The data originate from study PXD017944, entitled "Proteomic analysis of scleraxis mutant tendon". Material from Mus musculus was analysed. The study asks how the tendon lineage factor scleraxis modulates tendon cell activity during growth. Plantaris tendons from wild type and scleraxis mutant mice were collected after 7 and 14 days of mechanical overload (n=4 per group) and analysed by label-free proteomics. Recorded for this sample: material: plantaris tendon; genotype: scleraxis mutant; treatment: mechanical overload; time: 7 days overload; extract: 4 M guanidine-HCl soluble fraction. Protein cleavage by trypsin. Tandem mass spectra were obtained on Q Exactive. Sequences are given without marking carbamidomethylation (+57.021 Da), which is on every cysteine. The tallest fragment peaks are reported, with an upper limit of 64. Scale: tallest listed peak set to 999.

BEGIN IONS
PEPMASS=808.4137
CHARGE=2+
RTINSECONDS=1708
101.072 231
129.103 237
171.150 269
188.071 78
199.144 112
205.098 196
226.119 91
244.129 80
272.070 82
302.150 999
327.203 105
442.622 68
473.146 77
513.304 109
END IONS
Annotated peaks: 205.098 [y1], 302.150 [y2], 199.144 [b2], 327.203 [b3], 171.150 [a2], 244.129 [internal DK], 101.072 [Q immonium]
Peptide matches: {"VVQCSDLGLDKVPW": "85%"}
Calculated monoisotopic mass: 1614.8076 Da
Error: +3.3 ppm
Bonds covered: 4 of 13
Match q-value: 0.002
Protein's organism: Mus musculus
Peptide ends: one end was not made by the enzyme